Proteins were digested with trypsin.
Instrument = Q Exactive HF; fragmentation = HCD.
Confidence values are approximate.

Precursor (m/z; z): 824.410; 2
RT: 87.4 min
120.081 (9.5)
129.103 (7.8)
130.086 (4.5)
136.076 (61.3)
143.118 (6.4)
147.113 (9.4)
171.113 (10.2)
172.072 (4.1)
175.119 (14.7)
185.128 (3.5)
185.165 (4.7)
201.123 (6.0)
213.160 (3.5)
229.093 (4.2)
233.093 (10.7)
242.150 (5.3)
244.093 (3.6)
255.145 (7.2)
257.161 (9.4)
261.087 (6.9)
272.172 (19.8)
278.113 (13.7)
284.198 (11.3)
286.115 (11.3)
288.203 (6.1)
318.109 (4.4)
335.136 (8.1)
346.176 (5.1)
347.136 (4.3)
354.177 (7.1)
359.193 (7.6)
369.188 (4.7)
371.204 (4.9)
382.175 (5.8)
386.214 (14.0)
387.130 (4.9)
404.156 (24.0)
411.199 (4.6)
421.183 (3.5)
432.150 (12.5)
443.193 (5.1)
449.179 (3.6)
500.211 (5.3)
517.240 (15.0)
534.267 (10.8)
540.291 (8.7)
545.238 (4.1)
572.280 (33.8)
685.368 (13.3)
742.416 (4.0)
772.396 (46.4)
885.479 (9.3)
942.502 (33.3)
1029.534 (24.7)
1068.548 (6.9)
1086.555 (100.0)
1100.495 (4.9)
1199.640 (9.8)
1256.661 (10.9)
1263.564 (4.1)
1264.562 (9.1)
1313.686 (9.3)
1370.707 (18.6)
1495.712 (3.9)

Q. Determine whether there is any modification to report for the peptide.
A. The answer is no.

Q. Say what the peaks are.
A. {"175.119": "y1 +R", "272.172": "y2 +P", "386.214": "y3 +N", "572.280": "y5 +GE", "685.368": "y6 +I", "772.396": "y7 +S", "885.479": "y8 +I", "942.502": "y9 +G", "1029.534": "y10 +S", "1086.555": "y11 +G", "1199.640": "y12 +I", "1256.661": "y13 +G", "1313.686": "y14 +G", "1370.707": "y15 +G", "278.113": "b2 +YN", "335.136": "b3 +G", "449.179": "b5 +GG", "255.145": "y2-17", "369.188": "y3-17", "1068.548": "y11-18", "261.087": "b2-17", "318.109": "b3-17", "432.150": "b5-17", "545.238": "b6-17", "421.183": "a5", "143.118": "int GI-28", "171.113": "int GI", "172.072": "int NG", "201.123": "int IS", "229.093": "int NGG", "244.093": "int EN", "286.115": "int NGGG", "136.076": "Imm-Y"}

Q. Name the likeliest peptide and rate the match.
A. YNGGGIGSGISIGENPR
Confidence in the match: 0.99
Also possible: none found

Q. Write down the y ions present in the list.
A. y1, y2, y3, y5, y6, y7, y8, y9, y10, y11, y12, y13, y14 and y15.